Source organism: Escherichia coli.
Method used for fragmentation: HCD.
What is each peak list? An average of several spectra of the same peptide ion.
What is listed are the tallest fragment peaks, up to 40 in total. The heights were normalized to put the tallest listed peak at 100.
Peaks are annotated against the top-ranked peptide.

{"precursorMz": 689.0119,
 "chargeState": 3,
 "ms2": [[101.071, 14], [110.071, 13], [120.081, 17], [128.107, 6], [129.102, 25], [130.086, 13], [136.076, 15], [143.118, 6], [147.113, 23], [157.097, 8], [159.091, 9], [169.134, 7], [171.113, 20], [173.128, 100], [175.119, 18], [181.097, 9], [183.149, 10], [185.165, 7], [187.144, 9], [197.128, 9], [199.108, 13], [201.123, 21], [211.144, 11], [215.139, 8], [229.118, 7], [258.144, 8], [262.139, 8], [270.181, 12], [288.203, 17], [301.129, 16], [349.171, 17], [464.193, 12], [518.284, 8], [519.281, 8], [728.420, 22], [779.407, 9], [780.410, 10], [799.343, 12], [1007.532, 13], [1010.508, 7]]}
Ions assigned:
imm(Q): 101.071
y1-H2O: 129.102
y1-NH3: 130.086
y1: 147.113
imm(W): 159.091
a2: 173.128
b2: 201.123
int GIS: 258.144
y2: 262.139
a3: 270.181
y3: 349.171
y5: 519.281
y9: 1010.508
Proposed peptides:
1) TVPTLDNWQLDLQGISDK with a sodium ion in place of a proton (+21.982 Da) (unlocalised) (confidence 90%)
Taxon: Escherichia coli